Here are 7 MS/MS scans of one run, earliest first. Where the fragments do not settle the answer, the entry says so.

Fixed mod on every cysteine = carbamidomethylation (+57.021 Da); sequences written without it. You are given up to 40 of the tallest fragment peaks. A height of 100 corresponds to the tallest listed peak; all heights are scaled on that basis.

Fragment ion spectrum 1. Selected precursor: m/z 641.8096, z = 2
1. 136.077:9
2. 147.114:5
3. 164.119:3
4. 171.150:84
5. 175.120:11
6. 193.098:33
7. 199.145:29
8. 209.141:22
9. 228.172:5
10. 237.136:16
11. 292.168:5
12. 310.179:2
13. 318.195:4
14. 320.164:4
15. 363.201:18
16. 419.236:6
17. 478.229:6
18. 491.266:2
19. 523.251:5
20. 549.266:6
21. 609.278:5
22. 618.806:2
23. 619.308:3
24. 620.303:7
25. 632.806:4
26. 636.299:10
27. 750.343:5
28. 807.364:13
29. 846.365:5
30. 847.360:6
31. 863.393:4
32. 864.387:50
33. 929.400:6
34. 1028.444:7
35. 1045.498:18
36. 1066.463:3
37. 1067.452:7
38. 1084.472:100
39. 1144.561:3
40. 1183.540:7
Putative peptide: not identified

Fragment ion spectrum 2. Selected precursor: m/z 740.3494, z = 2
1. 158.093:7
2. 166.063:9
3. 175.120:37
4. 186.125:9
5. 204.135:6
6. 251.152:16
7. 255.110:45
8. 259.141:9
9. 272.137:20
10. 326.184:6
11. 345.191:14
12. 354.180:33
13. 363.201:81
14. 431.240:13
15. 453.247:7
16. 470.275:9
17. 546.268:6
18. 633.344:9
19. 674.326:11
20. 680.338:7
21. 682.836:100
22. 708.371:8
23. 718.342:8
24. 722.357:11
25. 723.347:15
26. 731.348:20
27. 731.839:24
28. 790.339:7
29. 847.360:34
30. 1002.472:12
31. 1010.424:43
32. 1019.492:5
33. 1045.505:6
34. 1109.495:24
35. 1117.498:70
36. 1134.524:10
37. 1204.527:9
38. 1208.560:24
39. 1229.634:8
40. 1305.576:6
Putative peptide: DRVVYGGN(-nh3)SADSTR (prob. 70%); anything else (prob. 30%)
Assignments:
y1: 175.120
y3: 363.201
y8: 790.339
y9: 847.360
y10: 1010.424
y11: 1109.495
y12: 1208.560
y13++: 682.836
b2: 272.137
b4: 470.275
b5: 633.344
b10: 1002.472
b11: 1117.498
b12: 1204.527
b13: 1305.576
y1-NH3: 158.093
y2-NH3: 259.141
y3-H2O: 345.191
y13-NH3++: 674.326
b2-NH3: 255.110
b3-NH3: 354.180
b4-NH3: 453.247
prec-H2O++: 731.348
prec-NH3++: 731.839

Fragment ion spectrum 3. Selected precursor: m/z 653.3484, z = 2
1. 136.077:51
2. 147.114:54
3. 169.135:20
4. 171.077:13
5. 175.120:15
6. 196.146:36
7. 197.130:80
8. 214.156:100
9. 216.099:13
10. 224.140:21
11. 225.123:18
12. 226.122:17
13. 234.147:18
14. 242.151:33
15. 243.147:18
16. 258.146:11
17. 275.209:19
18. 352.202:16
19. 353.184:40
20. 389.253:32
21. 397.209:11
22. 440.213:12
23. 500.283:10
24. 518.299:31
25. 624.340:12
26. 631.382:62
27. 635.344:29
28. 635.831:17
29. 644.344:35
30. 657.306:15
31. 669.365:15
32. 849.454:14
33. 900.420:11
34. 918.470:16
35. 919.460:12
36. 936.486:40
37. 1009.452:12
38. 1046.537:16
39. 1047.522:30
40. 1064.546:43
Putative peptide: QIQSW(diox)IENKK (prob. 90%)
Assignments:
y1: 147.114
y2: 275.209
y3: 389.253
y4: 518.299
y5: 631.382
y6: 849.454
y7: 936.486
y8: 1064.546
b2: 242.151
y4-H2O: 500.283
y7-H2O: 918.470
y7-NH3: 919.460
y8-H2O: 1046.537
y8-NH3: 1047.522
b2-H2O: 224.140
b2-NH3: 225.123
b3-H2O: 352.202
b3-NH3: 353.184
b4-NH3: 440.213
b5-H2O: 657.306
b7-NH3: 900.420
a2: 214.156
prec-H2O++: 644.344
QS internal: 216.099
NK internal: 243.147

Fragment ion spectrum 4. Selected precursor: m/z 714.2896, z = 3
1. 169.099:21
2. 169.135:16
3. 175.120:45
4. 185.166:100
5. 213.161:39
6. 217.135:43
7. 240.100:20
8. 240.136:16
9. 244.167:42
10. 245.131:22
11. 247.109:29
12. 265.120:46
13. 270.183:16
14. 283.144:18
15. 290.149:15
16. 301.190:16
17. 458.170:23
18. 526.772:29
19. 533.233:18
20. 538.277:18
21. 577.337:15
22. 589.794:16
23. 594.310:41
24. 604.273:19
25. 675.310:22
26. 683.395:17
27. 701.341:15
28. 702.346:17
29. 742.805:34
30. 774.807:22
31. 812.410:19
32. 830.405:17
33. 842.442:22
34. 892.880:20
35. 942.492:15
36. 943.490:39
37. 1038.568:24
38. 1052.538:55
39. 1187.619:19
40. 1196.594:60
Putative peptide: EYNSVMTLDEDM(ox)AANEDR plus a sodium ion in place of a proton (+21.982 Da), site not determined (prob. 20%); EYNSVM(ox)TLDEDMAANEDR, carrying a sodium ion in place of a proton (+21.982 Da) at an undetermined site (prob. 20%); anything else (prob. 60%)
Localization is not certain.
Assignments for the first candidate:
y1: 175.120
y2: 290.149
y4: 533.233
y5: 604.273
y6: 675.310
y13++: 774.807
y13-CH4SO++: 742.805
a2: 265.120

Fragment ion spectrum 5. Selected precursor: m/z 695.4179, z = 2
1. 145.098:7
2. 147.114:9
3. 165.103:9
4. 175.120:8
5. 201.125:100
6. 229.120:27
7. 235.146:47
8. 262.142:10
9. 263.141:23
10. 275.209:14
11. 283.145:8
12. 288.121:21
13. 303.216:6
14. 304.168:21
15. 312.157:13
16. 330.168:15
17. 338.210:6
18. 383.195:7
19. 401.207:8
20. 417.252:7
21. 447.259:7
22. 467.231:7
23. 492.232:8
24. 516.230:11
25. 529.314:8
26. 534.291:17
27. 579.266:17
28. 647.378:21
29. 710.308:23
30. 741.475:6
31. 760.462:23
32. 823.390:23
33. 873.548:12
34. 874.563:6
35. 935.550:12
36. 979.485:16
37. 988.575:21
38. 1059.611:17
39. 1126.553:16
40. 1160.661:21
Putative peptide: no reliable match

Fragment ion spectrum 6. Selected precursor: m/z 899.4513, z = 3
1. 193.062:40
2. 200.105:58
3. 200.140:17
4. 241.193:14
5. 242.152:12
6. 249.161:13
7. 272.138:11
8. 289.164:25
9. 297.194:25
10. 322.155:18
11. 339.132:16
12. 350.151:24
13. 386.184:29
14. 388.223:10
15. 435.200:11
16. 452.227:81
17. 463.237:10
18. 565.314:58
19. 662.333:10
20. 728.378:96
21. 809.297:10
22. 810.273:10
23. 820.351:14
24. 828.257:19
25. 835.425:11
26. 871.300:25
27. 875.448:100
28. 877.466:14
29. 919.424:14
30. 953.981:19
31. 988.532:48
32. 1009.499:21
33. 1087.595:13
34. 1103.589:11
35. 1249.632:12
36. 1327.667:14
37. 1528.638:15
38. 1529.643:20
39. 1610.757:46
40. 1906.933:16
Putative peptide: unknown

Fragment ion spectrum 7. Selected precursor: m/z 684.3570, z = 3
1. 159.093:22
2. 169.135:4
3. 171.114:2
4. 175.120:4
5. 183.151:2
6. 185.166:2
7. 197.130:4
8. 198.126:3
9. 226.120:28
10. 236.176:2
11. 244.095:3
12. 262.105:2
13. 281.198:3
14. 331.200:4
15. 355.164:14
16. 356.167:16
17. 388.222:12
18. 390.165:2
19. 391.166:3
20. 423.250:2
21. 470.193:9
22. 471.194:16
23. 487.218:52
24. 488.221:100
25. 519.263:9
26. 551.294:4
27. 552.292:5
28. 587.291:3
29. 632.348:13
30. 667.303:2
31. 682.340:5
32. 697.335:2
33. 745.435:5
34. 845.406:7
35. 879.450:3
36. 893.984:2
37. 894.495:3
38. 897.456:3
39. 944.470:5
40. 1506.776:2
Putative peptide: (ac)-IVSM(ox)HALSPIVYMNYVR (prob. 35%); (ac)-IVSMH(ox)ALSPIVYMNYVR (prob. 5%); anything else (prob. 60%)
Localization is not certain.
Assignments for the first candidate:
y1: 175.120
y4: 551.294
y5: 682.340
y6: 845.406
y7: 944.470
b6: 697.335
b8: 897.456
b8-H2O: 879.450

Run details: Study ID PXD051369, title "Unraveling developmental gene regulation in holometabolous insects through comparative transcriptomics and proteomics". The sample comes from Bombyx mori. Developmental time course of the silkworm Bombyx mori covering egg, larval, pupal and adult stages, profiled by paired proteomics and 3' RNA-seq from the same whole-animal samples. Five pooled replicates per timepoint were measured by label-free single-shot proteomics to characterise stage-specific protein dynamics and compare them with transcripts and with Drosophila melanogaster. The enzyme used for digestion was trypsin. MS/MS on Orbitrap Exploris 480, fragmentation by HCD.